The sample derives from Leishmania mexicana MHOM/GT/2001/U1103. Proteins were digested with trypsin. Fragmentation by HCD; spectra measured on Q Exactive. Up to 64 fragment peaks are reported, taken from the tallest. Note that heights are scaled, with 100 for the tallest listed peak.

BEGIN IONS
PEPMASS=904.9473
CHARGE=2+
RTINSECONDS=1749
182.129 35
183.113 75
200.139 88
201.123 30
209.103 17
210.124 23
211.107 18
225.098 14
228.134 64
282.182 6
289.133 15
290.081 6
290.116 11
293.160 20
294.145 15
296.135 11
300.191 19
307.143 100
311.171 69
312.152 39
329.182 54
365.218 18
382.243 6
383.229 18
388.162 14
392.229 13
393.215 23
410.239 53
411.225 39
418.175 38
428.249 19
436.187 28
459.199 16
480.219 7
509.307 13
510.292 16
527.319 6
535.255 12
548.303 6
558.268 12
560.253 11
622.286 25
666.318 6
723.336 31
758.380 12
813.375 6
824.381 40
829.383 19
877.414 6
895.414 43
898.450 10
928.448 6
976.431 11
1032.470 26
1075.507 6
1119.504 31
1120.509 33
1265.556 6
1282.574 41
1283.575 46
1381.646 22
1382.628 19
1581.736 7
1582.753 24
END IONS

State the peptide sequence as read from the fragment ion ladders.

With a charge of 2+, the precursor at m/z 904.9473 amounts to 1807.880 Da as a neutral molecule.

The y ions, taken from the C-terminus, build up from water plus a proton (19.018):
y2 307.143: +288.125 = a gap that could be C(+57.02) + K
y3 436.187: +129.044 = E
y4 535.255: +99.068 = V
y5 622.286: +87.031 = S
y6 723.336: +101.050 = T
y7 824.381: +101.045 = T
y8 895.414: +71.033 = A
y9 1032.470: +137.056 = H
y10 1119.504: +87.034 = S
y11 1282.574: +163.070 = Y
y12 1381.646: +99.072 = V
The last y ion falls 427.24 short of MH+, which corresponds to a gap, not read here

b-ion ladder, read starting at the N-terminus, from a single proton (1.007):
b2 228.134: +227.127 = a gap that could be A + R, or L/I + N, or Q + V
b3 329.182: +101.048 = T
b4 428.249: +99.067 = V
b5 527.319: +99.070 = V

What the steps support is <gap 227.127>TVVYSHATTSVE<gap 288.125>; they leave the rest open.

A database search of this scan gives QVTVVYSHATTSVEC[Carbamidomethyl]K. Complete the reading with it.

227.127 Da is QV, whose residues add up to 227.127.
288.125 Da is C[Carbamidomethyl]K, whose residues add up to 288.126.
Peptide mass: 1807.877 Da (calculated).

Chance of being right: 0.99
Marked peaks: {"y(2)": 307.14, "y(3)": 436.19, "y(4)": 535.26, "y(5)": 622.29, "y(6)": 723.34, "y(7)": 824.38, "y(8)": 895.41, "y(9)": 1032.47, "y(10)": 1119.50, "y(10) 2+": 560.25, "y(11)": 1282.57, "y(12)": 1381.65, "y(14)": 1581.74, "b(2)": 228.13, "b(3)": 329.18, "b(4)": 428.25, "b(5)": 527.32, "y(2)-H2O": 289.13, "y(2)-NH3": 290.12, "y(3)-H2O": 418.18, "y(8)-H2O": 877.41, "y(11)-NH3": 1265.56, "b(2)-H2O": 210.12, "b(2)-NH3": 211.11, "b(3)-H2O": 311.17, "b(3)-NH3": 312.15, "b(4)-H2O": 410.24, "b(4)-NH3": 411.23, "b(5)-H2O": 509.31, "b(5)-NH3": 510.29, "a(2)": 200.14, "internal-VT-H2O": 183.11, "internal-VT": 201.12, "internal-HA": 209.10, "internal-SH": 225.10, "internal-VTV-H2O": 282.18, "internal-EC[Carbamidomethyl]": 290.08, "internal-SHA": 296.14, "internal-VTV": 300.19, "internal-YSH": 388.16, "internal-YSHA": 459.20, "y(10) 13C": 1120.51, "y(11) 13C": 1283.58}